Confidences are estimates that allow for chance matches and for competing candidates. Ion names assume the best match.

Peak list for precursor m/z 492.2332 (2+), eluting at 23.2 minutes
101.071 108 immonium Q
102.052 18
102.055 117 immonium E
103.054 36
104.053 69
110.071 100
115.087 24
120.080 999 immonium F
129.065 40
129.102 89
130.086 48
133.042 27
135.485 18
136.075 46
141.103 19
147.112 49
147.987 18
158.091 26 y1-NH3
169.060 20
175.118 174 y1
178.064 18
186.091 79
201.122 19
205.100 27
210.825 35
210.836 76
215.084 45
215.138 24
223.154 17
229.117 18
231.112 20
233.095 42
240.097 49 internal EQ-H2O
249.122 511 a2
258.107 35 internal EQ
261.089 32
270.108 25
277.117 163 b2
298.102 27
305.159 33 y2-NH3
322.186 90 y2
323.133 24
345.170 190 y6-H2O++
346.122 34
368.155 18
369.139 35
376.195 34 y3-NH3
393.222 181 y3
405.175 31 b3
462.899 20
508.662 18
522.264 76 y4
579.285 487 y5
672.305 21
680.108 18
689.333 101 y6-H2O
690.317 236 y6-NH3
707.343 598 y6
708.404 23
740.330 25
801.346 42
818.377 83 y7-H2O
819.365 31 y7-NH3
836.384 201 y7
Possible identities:
1. FEQGEAFR - 99%
PTMs: none | Calculated mass: 982.4508 Da | Precursor mass error: +1.0 ppm | Share of listed intensity explained: 76% | Bond coverage: 7 of 7 | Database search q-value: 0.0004 | Source protein: Uncharacterized protein LOC116287130 isoform X1 (LOC116287130, A0A6P8HAV6) | Protein positions: 257-264 | Measured neutral mass: 982.452 Da | Stretches of unproven order: none

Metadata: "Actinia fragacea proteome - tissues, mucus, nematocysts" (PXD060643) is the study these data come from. Source organism: Actinia fragacea. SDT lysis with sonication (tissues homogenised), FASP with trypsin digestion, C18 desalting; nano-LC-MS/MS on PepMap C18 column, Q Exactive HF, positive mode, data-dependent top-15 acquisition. Conditions of this sample: extract: SDT buffer protein extract, trypsin digest. The protease here was trypsin. What were the spectra measured on? Q Exactive HF.